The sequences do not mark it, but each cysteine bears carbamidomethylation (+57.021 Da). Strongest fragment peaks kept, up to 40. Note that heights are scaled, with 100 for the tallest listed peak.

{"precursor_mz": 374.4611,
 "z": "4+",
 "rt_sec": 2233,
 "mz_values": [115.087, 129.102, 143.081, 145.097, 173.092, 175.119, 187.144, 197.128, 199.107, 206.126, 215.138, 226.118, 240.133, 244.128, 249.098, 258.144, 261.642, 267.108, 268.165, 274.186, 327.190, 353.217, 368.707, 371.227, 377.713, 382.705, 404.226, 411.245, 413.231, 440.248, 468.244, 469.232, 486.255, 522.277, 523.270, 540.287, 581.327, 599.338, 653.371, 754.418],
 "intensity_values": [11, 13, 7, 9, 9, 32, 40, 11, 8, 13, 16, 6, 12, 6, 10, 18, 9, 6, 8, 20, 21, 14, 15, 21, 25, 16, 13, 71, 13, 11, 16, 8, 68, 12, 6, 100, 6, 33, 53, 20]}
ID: KEIDIAATLEHVR, 99%
Modified residues: none; Elemental formula: C65H111N19O21; Error: -3.3 ppm; Intensity explained: 92%; Cleavages seen: 11 of 12; Measured neutral mass: 1493.815 Da; Order not fixed by the main ion series: K1-E2
Fragment annotation: {"175.119": "y(1)", "274.186": "y(2)", "411.245": "y(3)", "206.126": "y(3)++", "540.287": "y(4)", "653.371": "y(5)", "327.190": "y(5)++", "754.418": "y(6)", "377.713": "y(6)++", "413.231": "y(7)++", "258.144": "b(2)", "371.227": "b(3)", "486.255": "b(4)", "599.338": "b(5)", "522.277": "y(4)-H2O", "261.642": "y(4)-H2O++", "368.707": "y(6)-H2O++", "404.226": "y(7)-H2O++", "240.133": "b(2)-H2O", "353.217": "b(3)-H2O", "468.244": "b(4)-H2O", "469.232": "b(4)-NH3", "581.327": "b(5)-H2O", "115.087": "AA-CO internal", "143.081": "AA internal", "145.097": "AT-CO internal", "173.092": "AT internal", "187.144": "TL-CO internal", "197.128": "TL-H2O internal", "215.138": "TL internal", "226.118": "AAT-H2O internal", "244.128": "AAT internal", "249.098": "EH-H2O internal", "267.108": "EH internal"}

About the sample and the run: Source organism: Homo sapiens. Peptide fragmentation: HCD.